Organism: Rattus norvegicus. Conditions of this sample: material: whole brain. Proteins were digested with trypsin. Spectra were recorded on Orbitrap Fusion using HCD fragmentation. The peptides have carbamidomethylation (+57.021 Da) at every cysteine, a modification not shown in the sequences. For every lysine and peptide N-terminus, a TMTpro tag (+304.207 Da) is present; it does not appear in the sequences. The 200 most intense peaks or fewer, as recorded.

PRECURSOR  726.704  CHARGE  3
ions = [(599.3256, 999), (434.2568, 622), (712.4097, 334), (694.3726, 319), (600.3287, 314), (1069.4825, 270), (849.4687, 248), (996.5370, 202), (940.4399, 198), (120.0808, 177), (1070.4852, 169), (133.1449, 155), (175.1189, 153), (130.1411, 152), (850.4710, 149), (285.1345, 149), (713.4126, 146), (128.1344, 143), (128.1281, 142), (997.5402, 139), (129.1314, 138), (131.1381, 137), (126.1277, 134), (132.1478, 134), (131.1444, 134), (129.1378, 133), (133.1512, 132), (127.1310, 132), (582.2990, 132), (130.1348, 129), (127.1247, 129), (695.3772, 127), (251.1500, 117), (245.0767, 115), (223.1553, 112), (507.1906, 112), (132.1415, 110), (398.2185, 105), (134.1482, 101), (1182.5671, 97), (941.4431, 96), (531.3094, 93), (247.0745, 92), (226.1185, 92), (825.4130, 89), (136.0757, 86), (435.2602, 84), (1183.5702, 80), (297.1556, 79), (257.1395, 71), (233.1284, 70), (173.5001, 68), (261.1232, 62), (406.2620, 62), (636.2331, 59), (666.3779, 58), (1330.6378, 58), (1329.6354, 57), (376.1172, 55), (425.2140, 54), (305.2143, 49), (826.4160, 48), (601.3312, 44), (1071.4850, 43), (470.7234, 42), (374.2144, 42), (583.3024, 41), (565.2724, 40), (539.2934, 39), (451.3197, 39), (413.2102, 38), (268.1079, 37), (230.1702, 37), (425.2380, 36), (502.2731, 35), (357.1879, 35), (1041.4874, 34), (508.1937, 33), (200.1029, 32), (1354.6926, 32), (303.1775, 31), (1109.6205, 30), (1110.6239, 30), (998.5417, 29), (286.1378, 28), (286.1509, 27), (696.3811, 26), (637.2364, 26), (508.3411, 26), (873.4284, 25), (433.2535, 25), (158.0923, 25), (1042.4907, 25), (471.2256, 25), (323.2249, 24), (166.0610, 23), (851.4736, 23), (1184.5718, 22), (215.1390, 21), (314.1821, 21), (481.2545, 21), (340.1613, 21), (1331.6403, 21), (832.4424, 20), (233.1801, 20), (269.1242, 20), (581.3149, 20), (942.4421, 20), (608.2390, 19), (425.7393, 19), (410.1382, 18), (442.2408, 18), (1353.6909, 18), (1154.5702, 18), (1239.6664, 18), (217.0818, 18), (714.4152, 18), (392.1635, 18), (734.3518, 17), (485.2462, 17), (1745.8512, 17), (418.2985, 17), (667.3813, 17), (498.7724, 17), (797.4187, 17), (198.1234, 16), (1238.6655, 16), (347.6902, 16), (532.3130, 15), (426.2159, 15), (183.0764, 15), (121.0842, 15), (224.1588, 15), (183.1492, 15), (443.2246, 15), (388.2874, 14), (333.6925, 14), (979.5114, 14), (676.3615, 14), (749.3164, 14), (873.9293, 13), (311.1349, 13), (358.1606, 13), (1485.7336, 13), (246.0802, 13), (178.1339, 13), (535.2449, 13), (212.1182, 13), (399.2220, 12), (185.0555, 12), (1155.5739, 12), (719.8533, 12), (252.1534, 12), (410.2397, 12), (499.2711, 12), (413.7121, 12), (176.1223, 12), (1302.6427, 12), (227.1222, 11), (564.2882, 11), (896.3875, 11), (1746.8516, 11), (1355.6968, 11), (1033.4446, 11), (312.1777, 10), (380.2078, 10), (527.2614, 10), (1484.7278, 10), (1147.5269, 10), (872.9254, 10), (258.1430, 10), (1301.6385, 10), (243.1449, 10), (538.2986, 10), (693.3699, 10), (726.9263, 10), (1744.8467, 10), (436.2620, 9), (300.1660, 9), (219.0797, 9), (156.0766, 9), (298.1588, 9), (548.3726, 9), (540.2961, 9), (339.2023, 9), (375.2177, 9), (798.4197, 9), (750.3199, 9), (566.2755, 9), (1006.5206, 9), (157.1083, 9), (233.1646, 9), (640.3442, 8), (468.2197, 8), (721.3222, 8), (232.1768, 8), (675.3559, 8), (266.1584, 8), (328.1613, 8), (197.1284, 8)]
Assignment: EPYMDEIFHLPQAQR (prob. 0.99)
Modifications: only the fixed ones; Molecular formula: C92[13C]7H149N23[15N]2O28S; Explained intensity: 90%; Cleavages seen: 14 of 14; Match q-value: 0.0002; Precursor neutral mass: 2177.090 Da; Residues whose order the peaks leave open: none
Marked peaks: 120.0808 Imm-F; 121.0842 Imm-F iso1; 126.1277 tag reporter; 127.1247 tag reporter; 127.1310 tag reporter; 128.1281 tag reporter; 128.1344 tag reporter; 129.1314 tag reporter; 129.1378 tag reporter; 130.1348 tag reporter; 130.1411 tag reporter; 131.1381 tag reporter; 131.1444 tag reporter; 132.1415 tag reporter; 132.1478 tag reporter; 133.1449 tag reporter; 133.1512 tag reporter; 134.1482 tag reporter; 136.0757 Imm-Y; 157.1083 y1-H2O; 158.0923 y1-NH3; 175.1189 y1; 176.1223 y1 iso1; 198.1234 internal PQ-CO; 200.1029 internal QA; 217.0818 internal DE-CO; 219.0797 internal MD-CO; 223.1553 internal HL-CO; 224.1588 internal HL-CO iso1; 226.1185 internal PQ; 227.1222 internal PQ iso1; 233.1284 internal PY-CO; 245.0767 internal DE; 246.0802 internal DE iso1; 247.0745 internal MD; 251.1500 internal HL; 252.1534 internal HL iso1; 257.1395 internal FH-CO; 258.1430 internal FH-CO iso1; 261.1232 internal PY; 285.1345 internal FH; 286.1378 internal FH iso1; 286.1509 y2-NH3; 297.1556 internal PQA; 298.1588 internal PQA iso1; 300.1660 y5^2+; 303.1775 y2; 305.2143 whole tag; 328.1613 internal QAQ; 339.2023 internal LPQ; 357.1879 y3-NH3; 358.1606 internal DEI; 374.2144 y3; 375.2177 y3 iso1; 376.1172 internal MDE; 392.1635 internal PYM; 398.2185 internal IFH; 399.2220 internal IFH iso1; 406.2620 a1; 410.1382 internal YMD; 410.2397 internal LPQA; 425.2140 internal PQAQ; 425.2380 y7^2+; 425.7393 y7^2+ iso1; 426.2159 internal PQAQ iso1; 434.2568 b1; 435.2602 b1 iso1; 436.2620 b1 iso2; 485.2462 y4-NH3; 498.7724 y8^2+; 499.2711 y8^2+ iso1; 502.2731 y4; 507.1906 internal PYMD; 508.1937 internal PYMD iso1; 527.2614 internal EIFH; 531.3094 b2; 532.3130 b2 iso1; 582.2990 y5-NH3; 583.3024 y5-NH3 iso1; 599.3256 y5; 600.3287 y5 iso1; 601.3312 y5 iso2; 636.2331 internal PYMDE; 637.2364 internal PYMDE iso1; 666.3779 a3; 667.3813 a3 iso1; 676.3615 b3-H2O; 694.3726 b3; 695.3772 b3 iso1; 696.3811 b3 iso2; 712.4097 y6; 713.4126 y6 iso1; 714.4152 y6 iso2; 734.3518 y12-NH3^2+; 749.3164 internal PYMDEI; 750.3199 internal PYMDEI iso1; 797.4187 a4; 798.4197 a4 iso1; 825.4130 b4; 826.4160 b4 iso1; 832.4424 y7-NH3; 849.4687 y7; 850.4710 y7 iso1; 851.4736 y7 iso2; 872.9254 y14^2+; 940.4399 b5; 941.4431 b5 iso1; 942.4421 b5 iso2; 979.5114 y8-NH3; 996.5370 y8; 997.5402 y8 iso1; 998.5417 y8 iso2; 1041.4874 a6; 1042.4907 a6 iso1; 1069.4825 b6; 1070.4852 b6 iso1; 1071.4850 b6 iso2; 1109.6205 y9; 1110.6239 y9 iso1; 1154.5702 a7; 1155.5739 a7 iso1; 1182.5671 b7; 1183.5702 b7 iso1; 1184.5718 b7 iso2; 1238.6655 y10; 1239.6664 y10 iso1; 1301.6385 a8; 1302.6427 a8 iso1; 1329.6354 b8; 1330.6378 b8 iso1; 1331.6403 b8 iso2; 1353.6909 y11; 1484.7278 y12; 1485.7336 y12 iso1; 1744.8467 y14; 1745.8512 y14 iso1; 1746.8516 y14 iso2